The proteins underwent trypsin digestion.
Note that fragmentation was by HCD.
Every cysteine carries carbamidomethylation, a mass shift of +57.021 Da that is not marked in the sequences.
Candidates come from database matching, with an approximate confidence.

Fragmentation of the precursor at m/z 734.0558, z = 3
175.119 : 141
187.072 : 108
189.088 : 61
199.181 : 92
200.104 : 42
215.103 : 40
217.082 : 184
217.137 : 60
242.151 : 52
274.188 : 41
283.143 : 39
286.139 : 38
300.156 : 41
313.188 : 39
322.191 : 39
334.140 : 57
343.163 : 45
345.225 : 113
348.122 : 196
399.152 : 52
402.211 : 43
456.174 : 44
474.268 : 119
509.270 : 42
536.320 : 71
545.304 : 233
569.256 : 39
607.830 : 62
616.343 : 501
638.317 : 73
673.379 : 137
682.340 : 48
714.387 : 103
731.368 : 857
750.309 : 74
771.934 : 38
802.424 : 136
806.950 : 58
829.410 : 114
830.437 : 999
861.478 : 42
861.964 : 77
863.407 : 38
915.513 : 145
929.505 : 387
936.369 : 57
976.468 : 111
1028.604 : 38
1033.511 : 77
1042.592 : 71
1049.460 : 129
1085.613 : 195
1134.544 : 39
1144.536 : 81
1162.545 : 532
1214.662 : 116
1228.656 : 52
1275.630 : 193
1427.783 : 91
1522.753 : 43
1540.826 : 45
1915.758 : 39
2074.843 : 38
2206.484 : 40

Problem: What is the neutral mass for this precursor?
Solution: With 1.00728 as the proton mass, (m/z − 1.00728) × 3 = 2199.146 Da.

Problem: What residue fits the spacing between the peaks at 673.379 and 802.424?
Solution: The distance between the peaks is 129.045, which fits the residue mass of glutamate (E), 129.043.

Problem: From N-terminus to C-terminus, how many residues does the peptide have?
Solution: The peptide has 20 residues.

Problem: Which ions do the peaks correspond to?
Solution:
ion	m/z
y1	175.12
y2	322.19
y4	536.32
y5	673.38
y6	802.42
y7	915.51
y9	1085.61
y10	1214.66
y10^2	607.83
y13	1427.78
y13^2	714.39
b2	217.08
b3	348.12
y16-H2O^2	861.48
y16-NH3^2	861.96
a2	189.09
int ALG	242.15
int GVE	286.14
int EGI	300.16
int IQA	313.19
int GGVE	343.16

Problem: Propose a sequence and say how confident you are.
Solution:
1) TDMIQALGGVEGILEHTLFR [99%]

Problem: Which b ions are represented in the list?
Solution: b2 and b3.